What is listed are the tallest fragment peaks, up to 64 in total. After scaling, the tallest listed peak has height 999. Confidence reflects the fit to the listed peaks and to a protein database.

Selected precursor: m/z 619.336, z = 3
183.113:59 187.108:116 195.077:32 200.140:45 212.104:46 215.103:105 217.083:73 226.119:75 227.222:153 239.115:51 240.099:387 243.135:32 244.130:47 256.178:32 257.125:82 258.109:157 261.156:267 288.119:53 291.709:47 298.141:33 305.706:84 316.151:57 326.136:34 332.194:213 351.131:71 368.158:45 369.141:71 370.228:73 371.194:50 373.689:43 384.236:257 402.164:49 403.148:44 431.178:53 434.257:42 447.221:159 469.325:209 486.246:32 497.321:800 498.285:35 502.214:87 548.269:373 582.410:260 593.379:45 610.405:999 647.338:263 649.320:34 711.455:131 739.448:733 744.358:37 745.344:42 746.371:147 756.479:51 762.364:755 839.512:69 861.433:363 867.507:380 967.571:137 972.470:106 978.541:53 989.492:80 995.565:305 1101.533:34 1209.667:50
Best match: RVQLIEQQVDVTDANK, 99%
Intensity explained: 88% | Cleavages seen: 13 of 15 | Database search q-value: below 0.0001 | From protein: Ran GTPase-activating protein 1b isoform X1 (rangap1b, A0AC58GW48) | Location: 439-454 | Order not fixed by the main ion series: R1-V2, N15-K16
Ion assignments: 187.108 (internal-VD-CO); 215.103 (internal-VD); 217.083 (internal-TD); 240.099 (internal-EQ-H2O); 243.135 (internal-IE); 244.130 (y2-NH3); 256.178 (b2); 257.125 (internal-QQ); 258.109 (internal-EQ); 261.156 (y2); 288.119 (internal-TDA); 298.141 (internal-DVT-H2O); 305.706 (b5++); 316.151 (internal-DVT); 332.194 (y3); 370.228 (b6++); 371.194 (internal-IEQ); 384.236 (b3); 402.164 (internal-TDAN); 431.178 (internal-DVTD); 434.257 (b7++); 447.221 (y4); 469.325 (a4); 486.246 (y9-H2O++); 497.321 (b4); 498.285 (b8++); 548.269 (y5); 582.410 (a5); 593.379 (b5-NH3); 610.405 (b5); 647.338 (y6); 711.455 (a6); 739.448 (b6); 744.358 (y7-H2O); 745.344 (y7-NH3); 762.364 (y7); 839.512 (a7); 861.433 (y8); 867.507 (b7); 967.571 (a8); 972.470 (y9-NH3); 978.541 (b8-NH3); 989.492 (y9); 995.565 (b8); 1209.667 (b10)

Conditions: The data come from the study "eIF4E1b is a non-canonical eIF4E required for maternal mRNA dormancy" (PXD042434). The sample was taken from Danio rerio. The protease here was trypsin. Note that fragmentation was by HCD.